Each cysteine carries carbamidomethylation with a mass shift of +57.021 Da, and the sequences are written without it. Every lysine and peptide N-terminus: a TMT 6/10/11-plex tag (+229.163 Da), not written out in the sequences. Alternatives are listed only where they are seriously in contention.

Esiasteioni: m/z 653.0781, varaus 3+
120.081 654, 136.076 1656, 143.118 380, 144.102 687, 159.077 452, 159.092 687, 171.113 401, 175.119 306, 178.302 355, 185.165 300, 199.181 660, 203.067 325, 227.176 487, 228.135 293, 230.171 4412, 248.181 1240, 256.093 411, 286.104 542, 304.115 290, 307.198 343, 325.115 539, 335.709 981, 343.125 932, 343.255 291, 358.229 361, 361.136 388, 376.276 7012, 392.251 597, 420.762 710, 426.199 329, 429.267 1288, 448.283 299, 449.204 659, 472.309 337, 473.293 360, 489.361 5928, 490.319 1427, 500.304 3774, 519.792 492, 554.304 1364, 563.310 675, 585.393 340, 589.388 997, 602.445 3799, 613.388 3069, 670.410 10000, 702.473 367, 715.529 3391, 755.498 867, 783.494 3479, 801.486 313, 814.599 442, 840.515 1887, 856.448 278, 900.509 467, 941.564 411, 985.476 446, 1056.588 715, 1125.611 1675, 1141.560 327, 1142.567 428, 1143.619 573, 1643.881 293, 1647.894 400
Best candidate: GAAALGIGTDSVILIK
Confidence in the match: 99%
Mods: only the fixed ones
Chemical formula: C83[13C]8H159N19[15N]2O25
Monoisotopic mass: 1956.2025 Da
Matched intensity: 74%
Bond coverage: 14 of 15
Organism: Mus musculus
Stretches of unproven order: G1-A2
Fragment annotation:
376.28,y1
489.36,y2
602.45,y3
715.53,y4
814.60,y5
358.23,b2
429.27,b3
500.30,b4
613.39,b5
670.41,b6
783.49,b7
840.52,b8
941.56,b9
1056.59,b10
1143.62,b11
1125.61,b11-H2O
472.31,a4
585.39,a5
755.50,a7
143.12,int LG-CO
159.08,int GT
171.11,int LG
199.18,int IL-CO
203.07,int DS
227.18,int IL
228.14,int GIG
286.10,int TDS-H2O
304.12,int TDS
361.14,int GTDS
230.17,intact tag

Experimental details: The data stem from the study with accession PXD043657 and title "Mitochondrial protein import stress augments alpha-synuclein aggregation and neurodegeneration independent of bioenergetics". Sample: Mus musculus. Conditions of this sample: material: spinal cord, Triton X-100 insoluble fraction; extract: 0.5% Triton X-100 insoluble fraction. The digestion used trypsin. For these measurements the instrument was Orbitrap Fusion Lumos.